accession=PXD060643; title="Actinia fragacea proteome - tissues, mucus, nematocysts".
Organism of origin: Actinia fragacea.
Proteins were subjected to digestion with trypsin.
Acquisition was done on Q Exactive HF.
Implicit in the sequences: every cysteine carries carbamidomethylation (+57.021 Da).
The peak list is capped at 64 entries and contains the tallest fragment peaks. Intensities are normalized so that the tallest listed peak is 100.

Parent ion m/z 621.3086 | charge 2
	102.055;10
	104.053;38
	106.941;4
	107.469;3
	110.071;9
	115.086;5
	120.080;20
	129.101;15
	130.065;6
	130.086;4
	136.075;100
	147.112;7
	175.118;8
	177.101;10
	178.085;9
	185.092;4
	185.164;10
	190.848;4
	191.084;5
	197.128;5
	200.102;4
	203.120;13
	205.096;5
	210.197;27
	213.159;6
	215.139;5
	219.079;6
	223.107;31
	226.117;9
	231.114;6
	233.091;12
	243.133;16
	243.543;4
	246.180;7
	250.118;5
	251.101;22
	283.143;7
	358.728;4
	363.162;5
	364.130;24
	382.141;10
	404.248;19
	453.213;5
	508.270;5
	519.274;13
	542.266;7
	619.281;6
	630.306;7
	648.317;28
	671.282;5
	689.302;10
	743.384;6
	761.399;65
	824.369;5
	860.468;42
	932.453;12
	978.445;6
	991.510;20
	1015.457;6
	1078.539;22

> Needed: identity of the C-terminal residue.
K (lysine).

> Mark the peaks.
102.055: imm E | 104.053: imm M | 129.101: y1-H2O | 130.086: y1-NH3 | 136.075: imm Y | 147.112: y1 | 185.164: internal-VI-CO | 191.084: internal-SM-CO | 203.120: internal-MV-CO | 213.159: internal-VI | 215.139: internal-IE-CO | 219.079: internal-SM | 223.107: a2 | 231.114: internal-MV | 233.091: b2-H2O | 243.133: internal-IE | 246.180: y2 | 251.101: b2 | 364.130: b3-H2O | 382.141: b3 | 404.248: y4 | 519.274: y5 | 630.306: y6-H2O | 648.317: y6 | 743.384: y7-H2O | 761.399: y7 | 860.468: y8 | 991.510: y9 | 1078.539: y10

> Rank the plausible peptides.
* YSMVIEDGTVK (prob. 99%)

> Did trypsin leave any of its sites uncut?
None present.